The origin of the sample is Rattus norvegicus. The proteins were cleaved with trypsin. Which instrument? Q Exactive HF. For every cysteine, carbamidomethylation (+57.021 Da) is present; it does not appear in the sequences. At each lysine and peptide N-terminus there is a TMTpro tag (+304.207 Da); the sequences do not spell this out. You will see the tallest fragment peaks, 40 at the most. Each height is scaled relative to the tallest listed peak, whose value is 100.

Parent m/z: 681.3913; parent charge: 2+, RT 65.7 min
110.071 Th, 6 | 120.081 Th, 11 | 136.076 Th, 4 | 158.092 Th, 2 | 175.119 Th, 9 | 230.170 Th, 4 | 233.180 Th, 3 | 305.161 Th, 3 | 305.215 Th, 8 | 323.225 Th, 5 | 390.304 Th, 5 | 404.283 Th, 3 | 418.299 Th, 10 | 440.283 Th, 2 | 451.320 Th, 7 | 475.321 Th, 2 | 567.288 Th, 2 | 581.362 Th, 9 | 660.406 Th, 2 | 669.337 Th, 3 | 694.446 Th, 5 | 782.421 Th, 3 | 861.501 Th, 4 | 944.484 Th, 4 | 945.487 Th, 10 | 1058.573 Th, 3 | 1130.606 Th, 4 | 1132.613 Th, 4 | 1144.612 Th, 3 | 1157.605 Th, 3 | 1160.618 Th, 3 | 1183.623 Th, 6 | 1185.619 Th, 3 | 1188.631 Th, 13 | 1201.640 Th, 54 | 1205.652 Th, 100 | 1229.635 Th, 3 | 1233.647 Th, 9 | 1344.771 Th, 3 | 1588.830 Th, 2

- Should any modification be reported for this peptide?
  No reportable modification.

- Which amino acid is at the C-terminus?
  Residue: arginine (R).

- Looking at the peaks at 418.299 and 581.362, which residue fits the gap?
  The interval measures 163.063 and matches tyrosine (Y), residue mass 163.063.

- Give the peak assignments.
  175.119 (y1), 567.288 (y5), 944.484 (y8), 418.299 (b1), 581.362 (b2), 694.446 (b3), 158.092 (y1-NH3), 305.161 (y2-NH3), 390.304 (a1), 120.081 (imm F), 136.076 (imm Y), 305.215 (tag ion)

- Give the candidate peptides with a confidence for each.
  1. IYITGSTFR [99%]